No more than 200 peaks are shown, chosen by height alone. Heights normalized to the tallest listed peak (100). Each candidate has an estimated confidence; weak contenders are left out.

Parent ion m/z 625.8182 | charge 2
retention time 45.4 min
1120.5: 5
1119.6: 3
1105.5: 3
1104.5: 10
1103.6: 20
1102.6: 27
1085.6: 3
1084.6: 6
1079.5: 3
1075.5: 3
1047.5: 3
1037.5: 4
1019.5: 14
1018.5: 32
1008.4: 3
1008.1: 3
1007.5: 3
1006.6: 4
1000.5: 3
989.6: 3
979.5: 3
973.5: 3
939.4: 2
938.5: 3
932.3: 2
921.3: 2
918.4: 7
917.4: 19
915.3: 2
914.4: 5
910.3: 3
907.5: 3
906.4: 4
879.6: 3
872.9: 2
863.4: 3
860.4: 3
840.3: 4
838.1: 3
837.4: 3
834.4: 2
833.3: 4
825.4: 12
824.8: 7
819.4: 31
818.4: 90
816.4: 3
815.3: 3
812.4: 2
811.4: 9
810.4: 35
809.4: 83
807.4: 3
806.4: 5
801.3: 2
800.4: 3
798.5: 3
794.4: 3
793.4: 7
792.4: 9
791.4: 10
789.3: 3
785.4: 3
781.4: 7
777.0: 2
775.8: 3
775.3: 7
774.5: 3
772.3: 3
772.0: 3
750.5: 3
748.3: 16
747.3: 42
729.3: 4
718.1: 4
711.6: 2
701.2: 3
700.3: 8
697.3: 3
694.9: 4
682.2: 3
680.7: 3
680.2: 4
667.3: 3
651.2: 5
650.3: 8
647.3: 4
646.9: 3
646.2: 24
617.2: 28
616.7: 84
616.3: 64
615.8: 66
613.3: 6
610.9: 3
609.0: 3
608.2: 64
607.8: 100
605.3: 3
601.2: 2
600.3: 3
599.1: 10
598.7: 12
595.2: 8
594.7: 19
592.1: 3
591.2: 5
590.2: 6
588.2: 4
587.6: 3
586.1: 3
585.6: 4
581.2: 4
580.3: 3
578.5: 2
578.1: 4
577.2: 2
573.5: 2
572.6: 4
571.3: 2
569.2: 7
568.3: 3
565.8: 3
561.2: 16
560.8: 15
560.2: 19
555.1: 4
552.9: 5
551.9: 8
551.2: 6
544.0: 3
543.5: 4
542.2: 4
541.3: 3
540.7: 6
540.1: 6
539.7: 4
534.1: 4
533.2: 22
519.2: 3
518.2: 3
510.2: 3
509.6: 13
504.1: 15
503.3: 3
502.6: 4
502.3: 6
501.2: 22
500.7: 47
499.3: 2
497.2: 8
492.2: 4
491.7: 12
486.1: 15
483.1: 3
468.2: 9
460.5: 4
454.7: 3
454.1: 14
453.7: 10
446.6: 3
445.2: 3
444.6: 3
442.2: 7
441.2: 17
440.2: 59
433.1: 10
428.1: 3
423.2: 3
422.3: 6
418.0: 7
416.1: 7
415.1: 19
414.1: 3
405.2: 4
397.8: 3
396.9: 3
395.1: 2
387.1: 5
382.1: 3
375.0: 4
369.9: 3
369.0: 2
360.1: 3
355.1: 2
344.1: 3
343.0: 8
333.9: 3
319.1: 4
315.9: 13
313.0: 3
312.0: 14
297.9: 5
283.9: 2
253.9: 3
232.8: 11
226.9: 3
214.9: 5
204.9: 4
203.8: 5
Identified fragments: y3 +DGK (319.1), y5 +DV (533.2), y6 +I (646.2), y7 +T (747.3), y8 +A (818.4), y9 +V (917.4), y10 +T (1018.5), y11^2+ +T (560.2), b4 (433.1), b5 +A (504.1), b6 +T (605.3), b10 (1047.5), y7-18 (729.3), y8-18 (800.4), b4-18 (415.1), b5-18 (486.1), b7-18 (700.3), b9-18 (914.4), a4 (405.2), precursor-18^2+ (616.7), b4-18 isotope (416.1), y5 isotope (534.1), b7-18 isotope (701.2), y7 isotope (748.3), y8 isotope (819.4), b9-18 isotope (915.3), y9 isotope (918.4), y10 isotope (1019.5)
Interpretation: MTTVATIDVDGK (0.99)
Mods: none
Calculated mass: 1249.6224 Da
Cleavages seen: 9 of 11
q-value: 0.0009
Termini: one end was not made by the enzyme

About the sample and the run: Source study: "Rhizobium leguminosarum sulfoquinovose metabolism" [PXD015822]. This one is from Rhizobium cf. leguminosarum. Recorded for this sample: material: whole cell lysate; treatment: sulfoquinovose. Proteins were proteolysed with trypsin. Instrument used: LTQ Orbitrap Elite. Fragmentation used: CID. The fragment scans are low resolution (about ±0.5 m/z).